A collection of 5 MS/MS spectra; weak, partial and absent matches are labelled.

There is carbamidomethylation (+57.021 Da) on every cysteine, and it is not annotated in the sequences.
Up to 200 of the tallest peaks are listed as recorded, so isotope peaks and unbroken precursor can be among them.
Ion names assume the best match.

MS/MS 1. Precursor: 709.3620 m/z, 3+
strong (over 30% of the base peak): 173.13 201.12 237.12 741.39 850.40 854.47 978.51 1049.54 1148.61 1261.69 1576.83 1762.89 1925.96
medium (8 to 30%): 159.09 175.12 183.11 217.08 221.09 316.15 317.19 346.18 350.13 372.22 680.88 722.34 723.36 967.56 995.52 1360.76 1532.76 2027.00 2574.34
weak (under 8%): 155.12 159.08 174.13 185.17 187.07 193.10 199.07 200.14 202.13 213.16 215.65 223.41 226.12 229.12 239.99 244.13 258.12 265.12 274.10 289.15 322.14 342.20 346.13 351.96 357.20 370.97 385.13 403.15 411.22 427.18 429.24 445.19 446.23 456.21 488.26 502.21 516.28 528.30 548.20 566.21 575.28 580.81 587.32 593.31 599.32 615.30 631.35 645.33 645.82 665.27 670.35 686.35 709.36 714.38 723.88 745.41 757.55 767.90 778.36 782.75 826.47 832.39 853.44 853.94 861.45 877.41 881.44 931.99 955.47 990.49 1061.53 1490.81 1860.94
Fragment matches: 175.12 y_1 +R, 317.19 y_3 +AA, 446.23 y_4 +E, 575.28 y_5 +E, 722.34 y_6 +F, 850.40 y_7 +Q, 978.51 y_8 +K, 1049.54 y_9 +A, 1148.61 y_10 +V, 1261.69 y_11 +L, 631.35 y_11++, 1360.76 y_12 +V, 680.88 y_12++, 745.41 y_13++ +E, 1576.83 y_14 +S, 853.44 y_15++ +E, 1762.89 y_16 +G, 1925.96 y_17 +Y, 2027.00 y_18 +T, 201.12 b_2 +VT, 832.39 y_7-H2O, 183.11 b_2-H2O, 346.18 b_3-H2O, 767.90 b_14-NH3++, 173.13 a_2, 709.36 precursor+++, 185.17 int VL-CO, 187.07 int GE, 193.10 int YG-CO, 199.07 int ES-H2O, 200.14 int AK, 213.16 int VL, 217.08 int ES, 221.09 int YG, 229.12 int EV, 237.12 int TY-CO, 265.12 int TY, 274.10 int GES, 316.15 int SEV, 322.14 int TYG, 350.13 int YGE, 403.15 int GESE, 429.24 int SEVL, 174.13 a_2 isotope, 202.13 b_2 isotope, 853.94 y_15++ isotope
Matches:
#1 VTYGESEVLVAKQFEEAAR | 99%

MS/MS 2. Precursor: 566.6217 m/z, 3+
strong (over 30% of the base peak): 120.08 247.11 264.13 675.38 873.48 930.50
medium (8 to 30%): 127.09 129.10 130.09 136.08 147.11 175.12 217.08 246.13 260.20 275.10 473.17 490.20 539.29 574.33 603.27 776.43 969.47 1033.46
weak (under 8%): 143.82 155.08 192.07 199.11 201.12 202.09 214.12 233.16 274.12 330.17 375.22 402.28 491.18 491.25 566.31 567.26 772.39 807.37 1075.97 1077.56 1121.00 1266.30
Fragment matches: 175.12 y_1 +R, 402.28 y_3 +KV, 574.33 y_5 +GD, 675.38 y_6 +T, 776.43 y_7 +T, 873.48 y_8 +P, 930.50 y_9 +G, 1077.56 y_10 +F, 539.29 y_10++, 274.12 b_2-H2O, 275.10 b_2-NH3, 490.20 b_4-H2O, 491.18 b_4-NH3, 603.27 b_5-H2O, 807.37 b_7-H2O, 264.13 a_2, 127.09 int GP-CO, 155.08 int GP, 199.11 int PT, 217.08 int TD, 330.17 int TDL, 120.08 imm(F), 136.08 imm(Y)
Matches:
#1 QYTDLFGPTTGDKVR | 99%

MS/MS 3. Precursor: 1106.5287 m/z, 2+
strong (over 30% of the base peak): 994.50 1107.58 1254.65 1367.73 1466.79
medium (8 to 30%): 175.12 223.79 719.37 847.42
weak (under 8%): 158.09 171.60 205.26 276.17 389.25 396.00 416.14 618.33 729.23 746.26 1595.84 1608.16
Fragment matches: 175.12 y_1 +R, 276.17 y_2 +T, 389.25 y_3 +L, 618.33 y_5 +ND, 719.37 y_6 +T, 847.42 y_7 +Q, 994.50 y_8 +F, 1254.65 y_10 +FI, 1367.73 y_11 +L, 1466.79 y_12 +V, 1595.84 y_13 +E, 416.14 b_4, 746.26 b_7 +SNE, 729.23 b_7-NH3, 158.09 a_2
Matches:
#1 NADDSNEVLFIFQTNDLTR | 99%

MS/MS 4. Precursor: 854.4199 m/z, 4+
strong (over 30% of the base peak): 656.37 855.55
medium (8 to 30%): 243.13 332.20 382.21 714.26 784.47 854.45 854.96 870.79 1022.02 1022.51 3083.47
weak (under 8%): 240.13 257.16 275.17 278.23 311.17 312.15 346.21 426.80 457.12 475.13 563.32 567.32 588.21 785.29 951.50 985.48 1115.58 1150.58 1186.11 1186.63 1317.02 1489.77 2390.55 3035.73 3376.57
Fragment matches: 275.17 y_3 +AGK, 346.21 y_4 +A, 656.37 y_8, 784.47 y_9 +K, 563.32 y_12++ +NNL, 1022.02 y_20++, 985.48 y_30+++, 3083.47 y_31 +E, 332.20 b_3 +AFI, 257.16 y_3-H2O, 240.13 int PAA, 243.13 int IE, 311.17 int PAAA, 382.21 int PAAAA, 475.13 int EDDD
Matches:
#1 AFIEDDDPAAAAGKPTWAFAEDNNLKPAAAAAGK | 60%

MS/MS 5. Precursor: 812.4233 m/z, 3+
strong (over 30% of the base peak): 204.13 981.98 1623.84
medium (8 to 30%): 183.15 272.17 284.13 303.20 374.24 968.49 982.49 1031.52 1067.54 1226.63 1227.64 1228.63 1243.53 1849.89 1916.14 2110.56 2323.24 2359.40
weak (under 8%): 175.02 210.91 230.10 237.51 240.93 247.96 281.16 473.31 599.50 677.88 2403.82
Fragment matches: 204.13 y_2 +GK, 303.20 y_3 +V, 374.24 y_4 +A, 473.31 y_5 +V, 1849.89 b_16, 981.98 b_17++ +I, 1031.52 b_18++ +V
Matches:
#1 ARVIDRYELENMNMGGIVAVGK | 60%

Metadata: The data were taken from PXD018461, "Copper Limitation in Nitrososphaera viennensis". Species of origin: Nitrososphaera viennensis EN76. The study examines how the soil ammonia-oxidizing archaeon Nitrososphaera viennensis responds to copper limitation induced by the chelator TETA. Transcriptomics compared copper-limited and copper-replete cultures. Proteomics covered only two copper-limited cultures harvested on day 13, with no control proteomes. The digest was prepared with trypsin. Tandem mass spectra were obtained on Q Exactive Plus. Multiply charged fragments may be listed at their singly charged m/z, since the data were charge-deconvoluted.